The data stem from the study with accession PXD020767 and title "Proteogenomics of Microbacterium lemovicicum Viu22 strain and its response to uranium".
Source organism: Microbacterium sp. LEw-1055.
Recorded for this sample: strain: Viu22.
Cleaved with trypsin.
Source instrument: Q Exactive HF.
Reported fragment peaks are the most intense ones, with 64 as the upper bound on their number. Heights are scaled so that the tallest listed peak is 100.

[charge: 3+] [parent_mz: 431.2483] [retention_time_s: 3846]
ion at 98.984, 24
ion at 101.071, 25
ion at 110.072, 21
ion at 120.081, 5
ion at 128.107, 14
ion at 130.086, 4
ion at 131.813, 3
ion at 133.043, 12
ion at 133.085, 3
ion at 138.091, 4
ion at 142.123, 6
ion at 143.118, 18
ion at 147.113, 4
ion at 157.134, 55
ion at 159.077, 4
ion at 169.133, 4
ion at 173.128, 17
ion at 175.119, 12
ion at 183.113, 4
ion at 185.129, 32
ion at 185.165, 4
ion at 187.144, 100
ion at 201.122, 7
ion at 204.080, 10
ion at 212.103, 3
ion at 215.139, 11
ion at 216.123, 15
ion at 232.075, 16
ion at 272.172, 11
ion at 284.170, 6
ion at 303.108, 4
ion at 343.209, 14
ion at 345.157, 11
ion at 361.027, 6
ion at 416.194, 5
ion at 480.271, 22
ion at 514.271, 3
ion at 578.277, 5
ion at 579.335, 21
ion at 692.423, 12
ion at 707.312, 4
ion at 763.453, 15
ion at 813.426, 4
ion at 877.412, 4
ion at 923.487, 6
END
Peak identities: 175.12 -> y1 +R; 272.17 -> y2 +P; 343.21 -> y3 +A; 480.27 -> y4 +H; 579.34 -> y5 +V; 692.42 -> y6 +L; 763.45 -> y7 +A; 923.49 -> y8 +C(+57.02); 185.13 -> b2 +IA; 157.13 -> a2; 345.16 -> int LAC(+57.02); 416.19 -> int ALAC(+57.02); 110.07 -> imm. H; 133.04 -> imm. C(cam)
Rank 1: IALAC(+57.02)ALVHAPR, high, 99%
Explained intensity: 42%; Backbone bonds with an ion: 9 of 11; Observed mass: 1290.723 Da; Stretches of unproven order: I1-A2, L3-A4